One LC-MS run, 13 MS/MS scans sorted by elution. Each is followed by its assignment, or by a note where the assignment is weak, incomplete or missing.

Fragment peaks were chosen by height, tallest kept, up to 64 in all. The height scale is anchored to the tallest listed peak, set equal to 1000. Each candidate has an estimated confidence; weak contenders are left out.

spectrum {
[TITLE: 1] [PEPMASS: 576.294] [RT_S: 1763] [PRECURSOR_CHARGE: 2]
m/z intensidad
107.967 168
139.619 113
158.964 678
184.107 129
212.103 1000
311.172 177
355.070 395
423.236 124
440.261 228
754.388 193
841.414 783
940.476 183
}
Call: PNVSGEQPPAR
Reliability: very likely
Matched intensity: 68%
Observed mass: 1150.573 Da
Residues the ladder does not order: P1-N2, G5-Q7, P8-R11
Annotation: 184.107 is a2 | 212.103 is b2 | 311.172 is b3 | 423.236 is y4-NH3 | 440.261 is y4 | 754.388 is y7 | 841.414 is y8 | 940.476 is y9

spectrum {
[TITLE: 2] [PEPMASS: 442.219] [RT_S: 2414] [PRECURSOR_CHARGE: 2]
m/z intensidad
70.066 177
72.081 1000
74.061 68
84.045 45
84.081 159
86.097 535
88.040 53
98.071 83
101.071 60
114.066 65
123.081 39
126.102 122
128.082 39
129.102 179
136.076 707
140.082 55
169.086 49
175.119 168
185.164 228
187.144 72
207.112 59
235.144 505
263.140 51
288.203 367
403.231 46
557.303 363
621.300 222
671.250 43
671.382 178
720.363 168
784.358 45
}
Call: VYAM(+15.99)DLR
Reliability: likely
Observed mass: 882.423 Da
Annotation: 72.081 is immonium V | 86.097 is immonium L/I | 88.040 is immonium D | 136.076 is immonium Y | 175.119 is y1 | 235.144 is a2 | 263.140 is b2 | 288.203 is y2 | 403.231 is y3 | 557.303 is y5-CH4SO | 621.300 is y5 | 720.363 is y6-CH4SO | 784.358 is y6

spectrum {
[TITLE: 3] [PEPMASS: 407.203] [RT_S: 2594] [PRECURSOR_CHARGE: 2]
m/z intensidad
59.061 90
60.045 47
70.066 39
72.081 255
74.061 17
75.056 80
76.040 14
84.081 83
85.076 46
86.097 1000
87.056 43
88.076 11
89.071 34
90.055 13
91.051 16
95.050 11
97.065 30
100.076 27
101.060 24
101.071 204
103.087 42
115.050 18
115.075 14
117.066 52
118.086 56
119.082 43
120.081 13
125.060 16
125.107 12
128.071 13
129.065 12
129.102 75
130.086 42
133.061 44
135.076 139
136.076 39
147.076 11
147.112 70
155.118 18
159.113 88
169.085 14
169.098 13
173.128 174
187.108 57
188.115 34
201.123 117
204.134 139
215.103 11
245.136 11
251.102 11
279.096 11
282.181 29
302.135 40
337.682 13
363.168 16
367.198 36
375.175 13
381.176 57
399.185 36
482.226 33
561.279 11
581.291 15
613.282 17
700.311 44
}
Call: LSTDSYK
Reliability: long shot
Observed mass: 812.391 Da
Annotation: 60.045 is immonium S | 74.061 is immonium T | 84.081 is immonium K-NH3 | 86.097 is immonium L/I | 129.102 is y1-H2O | 130.086 is y1-NH3 | 136.076 is immonium Y | 147.112 is y1 | 173.128 is a2 | 201.123 is b2 | 399.185 is b4-H2O | 613.282 is y5 | 700.311 is y6

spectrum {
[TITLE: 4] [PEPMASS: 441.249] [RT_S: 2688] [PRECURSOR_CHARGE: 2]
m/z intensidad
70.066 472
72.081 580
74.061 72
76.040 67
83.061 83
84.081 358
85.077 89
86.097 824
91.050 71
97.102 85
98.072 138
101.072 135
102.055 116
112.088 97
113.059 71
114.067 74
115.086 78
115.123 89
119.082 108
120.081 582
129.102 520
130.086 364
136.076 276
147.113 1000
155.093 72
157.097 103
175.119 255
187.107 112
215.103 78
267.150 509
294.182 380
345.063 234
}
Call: unassigned
Observed mass: 880.483 Da

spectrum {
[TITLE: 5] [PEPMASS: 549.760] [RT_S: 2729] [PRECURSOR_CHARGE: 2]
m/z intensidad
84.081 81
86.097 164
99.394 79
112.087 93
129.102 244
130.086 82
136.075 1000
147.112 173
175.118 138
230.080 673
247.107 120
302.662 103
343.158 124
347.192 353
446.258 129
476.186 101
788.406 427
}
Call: YM(+15.99)DNLVAEK
Reliability: very likely
Matched intensity: 68%
Observed mass: 1097.505 Da
Residues the ladder does not order: Y1-M2, D3-L5, A7-E8
Annotation: 84.081 is immonium K-NH3 | 86.097 is immonium L/I | 129.102 is y1-H2O | 130.086 is y1-NH3 | 136.075 is immonium Y | 147.112 is y1 | 247.107 is b2-CH4SO | 347.192 is y3 | 446.258 is y4 | 788.406 is y7

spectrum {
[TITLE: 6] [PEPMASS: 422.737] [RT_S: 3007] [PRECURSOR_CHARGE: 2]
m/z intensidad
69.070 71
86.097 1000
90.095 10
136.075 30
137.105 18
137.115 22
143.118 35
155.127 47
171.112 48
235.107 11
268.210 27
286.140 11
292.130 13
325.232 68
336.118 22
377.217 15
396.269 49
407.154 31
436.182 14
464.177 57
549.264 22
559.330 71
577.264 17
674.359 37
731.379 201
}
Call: unassigned
Observed mass: 843.459 Da

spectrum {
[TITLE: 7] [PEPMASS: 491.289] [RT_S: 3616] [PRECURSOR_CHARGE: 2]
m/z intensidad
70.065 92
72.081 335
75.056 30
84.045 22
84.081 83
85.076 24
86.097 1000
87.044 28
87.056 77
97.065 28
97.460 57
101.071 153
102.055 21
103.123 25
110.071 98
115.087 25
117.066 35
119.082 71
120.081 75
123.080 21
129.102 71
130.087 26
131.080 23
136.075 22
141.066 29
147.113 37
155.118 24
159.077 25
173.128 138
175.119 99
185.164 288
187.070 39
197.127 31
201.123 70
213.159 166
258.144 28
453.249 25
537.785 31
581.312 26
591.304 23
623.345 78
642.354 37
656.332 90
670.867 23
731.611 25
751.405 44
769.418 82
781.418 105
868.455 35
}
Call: none found
Observed mass: 980.563 Da

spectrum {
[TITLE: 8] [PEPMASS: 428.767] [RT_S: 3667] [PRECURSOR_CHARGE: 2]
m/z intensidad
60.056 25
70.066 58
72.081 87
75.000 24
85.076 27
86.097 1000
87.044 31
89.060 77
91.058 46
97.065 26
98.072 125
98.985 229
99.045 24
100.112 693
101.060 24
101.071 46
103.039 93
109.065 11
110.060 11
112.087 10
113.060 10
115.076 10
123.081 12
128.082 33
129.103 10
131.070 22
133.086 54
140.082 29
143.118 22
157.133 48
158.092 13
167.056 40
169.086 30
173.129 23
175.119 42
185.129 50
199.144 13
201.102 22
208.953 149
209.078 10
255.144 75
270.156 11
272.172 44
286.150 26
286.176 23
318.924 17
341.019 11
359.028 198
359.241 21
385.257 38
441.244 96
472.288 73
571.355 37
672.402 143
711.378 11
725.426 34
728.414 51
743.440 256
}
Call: not identified
Observed mass: 855.519 Da

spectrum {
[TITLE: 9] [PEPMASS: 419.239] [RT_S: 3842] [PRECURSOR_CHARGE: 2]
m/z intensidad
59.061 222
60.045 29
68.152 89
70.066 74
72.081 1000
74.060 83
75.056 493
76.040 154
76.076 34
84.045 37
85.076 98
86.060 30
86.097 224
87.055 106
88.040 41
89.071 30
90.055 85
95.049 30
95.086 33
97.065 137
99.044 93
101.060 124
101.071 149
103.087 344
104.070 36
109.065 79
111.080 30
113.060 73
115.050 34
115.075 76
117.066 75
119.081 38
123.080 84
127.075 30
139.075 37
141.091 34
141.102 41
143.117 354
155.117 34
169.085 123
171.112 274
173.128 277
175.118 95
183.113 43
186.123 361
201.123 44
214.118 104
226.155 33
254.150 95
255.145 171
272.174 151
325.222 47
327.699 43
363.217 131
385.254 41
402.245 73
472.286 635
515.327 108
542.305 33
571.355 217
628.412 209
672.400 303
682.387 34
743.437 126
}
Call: no confident match
Observed mass: 836.463 Da

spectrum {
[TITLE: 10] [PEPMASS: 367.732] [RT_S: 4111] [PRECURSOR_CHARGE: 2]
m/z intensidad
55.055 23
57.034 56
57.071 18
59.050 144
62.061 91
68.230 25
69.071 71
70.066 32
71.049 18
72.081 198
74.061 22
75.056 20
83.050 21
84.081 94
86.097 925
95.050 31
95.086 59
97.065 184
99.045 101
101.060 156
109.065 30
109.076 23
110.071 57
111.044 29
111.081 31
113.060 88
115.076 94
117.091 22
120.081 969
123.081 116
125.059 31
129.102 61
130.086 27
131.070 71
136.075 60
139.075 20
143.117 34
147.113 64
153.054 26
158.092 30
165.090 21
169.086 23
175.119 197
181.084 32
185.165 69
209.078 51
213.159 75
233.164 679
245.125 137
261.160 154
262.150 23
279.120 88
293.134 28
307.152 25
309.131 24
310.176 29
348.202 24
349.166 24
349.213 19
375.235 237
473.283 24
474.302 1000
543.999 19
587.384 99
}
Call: no confident match
Observed mass: 733.449 Da

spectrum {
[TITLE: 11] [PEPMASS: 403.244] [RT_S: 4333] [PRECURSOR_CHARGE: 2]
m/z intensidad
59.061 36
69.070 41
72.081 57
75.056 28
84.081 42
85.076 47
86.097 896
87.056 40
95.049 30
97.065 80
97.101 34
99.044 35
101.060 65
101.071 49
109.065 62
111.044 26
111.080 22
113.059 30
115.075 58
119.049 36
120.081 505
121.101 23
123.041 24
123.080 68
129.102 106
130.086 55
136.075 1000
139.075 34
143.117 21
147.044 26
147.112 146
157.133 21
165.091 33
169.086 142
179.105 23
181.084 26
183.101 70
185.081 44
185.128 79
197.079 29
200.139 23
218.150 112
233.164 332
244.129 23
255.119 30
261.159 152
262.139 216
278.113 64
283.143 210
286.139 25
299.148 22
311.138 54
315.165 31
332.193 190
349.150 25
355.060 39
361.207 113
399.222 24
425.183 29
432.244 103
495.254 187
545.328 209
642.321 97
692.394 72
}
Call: IFLAVDK
Reliability: very likely
Matched intensity: 51%
Observed mass: 804.473 Da
Residues the ladder does not order: none
Annotation: 72.081 is immonium V | 84.081 is immonium K-NH3 | 86.097 is immonium L/I | 120.081 is immonium F | 129.102 is y1-H2O | 130.086 is y1-NH3 | 147.112 is y1 | 157.133 is LA-CO internal | 185.128 is LA internal | 233.164 is a2 | 244.129 is y2-H2O | 261.159 is b2 | 262.139 is y2 | 286.139 is AVD internal | 332.193 is FLA internal | 361.207 is y3 | 399.222 is LAVD internal | 432.244 is y4 | 545.328 is y5 | 692.394 is y6

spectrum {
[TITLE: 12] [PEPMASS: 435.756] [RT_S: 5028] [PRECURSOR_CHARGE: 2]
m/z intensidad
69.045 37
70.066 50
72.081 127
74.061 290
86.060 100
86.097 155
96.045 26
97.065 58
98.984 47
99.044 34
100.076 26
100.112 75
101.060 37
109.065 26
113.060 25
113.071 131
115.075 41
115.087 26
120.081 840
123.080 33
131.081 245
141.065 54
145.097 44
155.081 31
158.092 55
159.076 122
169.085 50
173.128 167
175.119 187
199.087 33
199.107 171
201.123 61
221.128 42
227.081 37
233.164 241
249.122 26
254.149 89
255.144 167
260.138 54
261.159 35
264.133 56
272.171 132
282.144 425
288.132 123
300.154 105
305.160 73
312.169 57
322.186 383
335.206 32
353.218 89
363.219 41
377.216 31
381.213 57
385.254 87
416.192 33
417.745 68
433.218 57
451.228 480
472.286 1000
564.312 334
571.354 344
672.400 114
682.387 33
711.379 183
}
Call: no confident match
Observed mass: 869.497 Da

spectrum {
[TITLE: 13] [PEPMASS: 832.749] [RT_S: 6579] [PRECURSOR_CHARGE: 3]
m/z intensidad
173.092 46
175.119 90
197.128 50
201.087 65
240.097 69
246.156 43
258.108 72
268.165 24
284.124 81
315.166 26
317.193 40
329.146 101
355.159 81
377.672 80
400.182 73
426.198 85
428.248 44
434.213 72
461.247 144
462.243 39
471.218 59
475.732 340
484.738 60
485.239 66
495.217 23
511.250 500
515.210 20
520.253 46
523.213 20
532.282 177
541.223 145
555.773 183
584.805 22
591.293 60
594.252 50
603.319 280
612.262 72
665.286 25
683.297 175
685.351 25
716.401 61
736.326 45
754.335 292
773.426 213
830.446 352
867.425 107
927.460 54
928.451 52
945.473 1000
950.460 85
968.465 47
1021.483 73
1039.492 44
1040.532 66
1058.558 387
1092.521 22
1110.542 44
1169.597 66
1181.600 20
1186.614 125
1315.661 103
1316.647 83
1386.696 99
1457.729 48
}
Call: unknown
Observed mass: 2495.225 Da

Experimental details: Organism: Chlamydomonas reinhardtii. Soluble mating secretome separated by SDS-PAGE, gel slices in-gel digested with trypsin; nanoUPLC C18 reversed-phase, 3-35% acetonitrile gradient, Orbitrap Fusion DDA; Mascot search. Sample conditions: material: soluble secretome of mating gametes; extract: SDS-PAGE gel slice, tryptic digest. Digested with trypsin. Analysis was carried out on Orbitrap Fusion.